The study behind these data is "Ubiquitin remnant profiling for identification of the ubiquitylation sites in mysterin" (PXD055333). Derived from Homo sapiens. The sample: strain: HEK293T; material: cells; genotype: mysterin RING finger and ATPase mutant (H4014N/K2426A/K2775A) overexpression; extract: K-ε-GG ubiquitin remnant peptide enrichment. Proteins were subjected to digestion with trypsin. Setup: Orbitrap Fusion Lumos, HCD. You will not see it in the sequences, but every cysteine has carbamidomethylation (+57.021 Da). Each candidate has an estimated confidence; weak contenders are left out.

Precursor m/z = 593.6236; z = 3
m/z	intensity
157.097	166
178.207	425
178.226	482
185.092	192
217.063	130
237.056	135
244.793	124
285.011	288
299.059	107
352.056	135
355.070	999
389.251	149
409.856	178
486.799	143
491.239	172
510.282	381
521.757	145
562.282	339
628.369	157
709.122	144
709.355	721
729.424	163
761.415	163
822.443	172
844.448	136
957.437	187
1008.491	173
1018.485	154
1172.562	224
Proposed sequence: SPGDTAK[GG]DALFASQEK, probability 0.90
Formula: C75H119N21O29
Calculated mass: 1777.8483 Da
Precursor error: +0.4 ppm
Backbone bonds with an ion: 6 of 15
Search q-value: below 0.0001
From protein: Peroxisomal biogenesis factor 19 (PEX19, P40855)
Location: 54-69
Measured neutral mass: 1777.849 Da
Order not shown by the fragments: S1-P2, G3-K7, D8-A9, S13-K16
Fragment assignments: 491.24 = y4 | 562.28 = y5 | 709.36 = y6 | 822.44 = y7 | 1008.49 = y9 | 185.09 = b2 | 957.44 = b9 | 157.10 = a2